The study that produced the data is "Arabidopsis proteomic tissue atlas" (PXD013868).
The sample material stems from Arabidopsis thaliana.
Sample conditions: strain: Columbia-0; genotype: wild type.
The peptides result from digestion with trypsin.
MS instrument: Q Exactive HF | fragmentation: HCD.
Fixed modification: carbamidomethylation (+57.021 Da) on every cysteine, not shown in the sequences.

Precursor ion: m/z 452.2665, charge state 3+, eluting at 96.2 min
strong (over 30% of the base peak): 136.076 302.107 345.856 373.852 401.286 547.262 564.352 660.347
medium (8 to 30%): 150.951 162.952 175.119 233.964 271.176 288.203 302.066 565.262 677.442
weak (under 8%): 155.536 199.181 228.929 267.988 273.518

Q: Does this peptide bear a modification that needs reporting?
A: No.

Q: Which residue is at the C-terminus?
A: Arginine, symbol R.

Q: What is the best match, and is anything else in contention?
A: ELAHNLLYLLR (confidence 99%)

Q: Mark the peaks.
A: y1 at 175.119, y2 at 288.203, y3 at 401.286, y4 at 564.352, y5 at 677.442, y2-NH3 at 271.176, b5-H2O at 547.262, b6-H2O at 660.347, immonium Y at 136.076

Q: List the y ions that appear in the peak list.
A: y1, y2, y3, y4 and y5.

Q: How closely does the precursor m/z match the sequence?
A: Using the theoretical m/z of 452.2662, one obtains an error of +0.6 ppm.

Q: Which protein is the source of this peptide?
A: Glycosyl transferase family 1 domain-containing protein (AXX17_At1g46710, A0A178W8N8), residues 621 to 631 (not unique: other genes encoding it, 3).

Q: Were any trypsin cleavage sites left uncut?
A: No, none.